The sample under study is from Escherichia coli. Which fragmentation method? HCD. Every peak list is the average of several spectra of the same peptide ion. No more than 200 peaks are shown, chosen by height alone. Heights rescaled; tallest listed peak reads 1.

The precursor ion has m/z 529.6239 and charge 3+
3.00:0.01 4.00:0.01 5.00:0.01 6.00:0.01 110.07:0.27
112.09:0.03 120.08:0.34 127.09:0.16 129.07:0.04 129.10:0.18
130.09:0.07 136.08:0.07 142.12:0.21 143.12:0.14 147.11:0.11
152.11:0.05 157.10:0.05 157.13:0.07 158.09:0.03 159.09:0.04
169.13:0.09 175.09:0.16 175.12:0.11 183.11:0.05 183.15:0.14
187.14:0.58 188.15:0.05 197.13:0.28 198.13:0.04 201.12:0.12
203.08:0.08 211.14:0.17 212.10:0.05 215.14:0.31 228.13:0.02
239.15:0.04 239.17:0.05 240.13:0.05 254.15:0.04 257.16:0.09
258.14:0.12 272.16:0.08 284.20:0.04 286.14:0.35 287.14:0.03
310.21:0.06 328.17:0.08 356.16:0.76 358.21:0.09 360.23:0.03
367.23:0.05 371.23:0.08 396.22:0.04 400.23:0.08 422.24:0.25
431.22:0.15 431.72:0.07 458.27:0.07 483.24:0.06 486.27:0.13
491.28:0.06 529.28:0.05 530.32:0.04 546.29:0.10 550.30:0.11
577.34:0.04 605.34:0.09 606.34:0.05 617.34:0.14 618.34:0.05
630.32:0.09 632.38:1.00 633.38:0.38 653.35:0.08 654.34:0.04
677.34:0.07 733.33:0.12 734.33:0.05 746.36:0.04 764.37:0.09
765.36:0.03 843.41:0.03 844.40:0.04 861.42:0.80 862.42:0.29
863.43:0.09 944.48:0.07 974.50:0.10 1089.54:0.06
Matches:
  ITIGLN(+0.98)LPSGEMGRK 99%
Molecular formula: C68H119N19O22S; Protein: Aspartate carbamoyltransferase regulatory chain (pyrI, P0A7F3); Location: 42-56
Peaks accounted for: [(112.09, "immonium R-NH3"), (129.10, "y1-H2O+"), (130.09, "y1-NH3+"), (147.11, "y1+"), (152.11, "y2++"), (187.14, "a2+"), (188.15, "a2+ 13C"), (197.13, "b2-H2O+"), (198.13, "b2-H2O+ 13C"), (215.14, "b2+"), (254.15, "int TIG-H2O"), (272.16, "int TIG"), (284.20, "int IGL"), (286.14, "int GLN(+0.98)"), (287.14, "int GLN(+0.98) 13C"), (310.21, "b3-H2O+"), (360.23, "y3+"), (367.23, "b4-H2O+"), (431.22, "y8++"), (431.72, "y8++ 13C"), (491.28, "y4+"), (630.32, "y12++"), (677.34, "y6+"), (746.36, "y7-H2O+"), (764.37, "y7+"), (765.36, "y7+ 13C"), (843.41, "y8-H2O+"), (844.40, "y8-NH3+"), (861.42, "y8+"), (862.42, "y8+ 13C"), (863.43, "y8+ 13C2"), (974.50, "y9+"), (1089.54, "y10+")]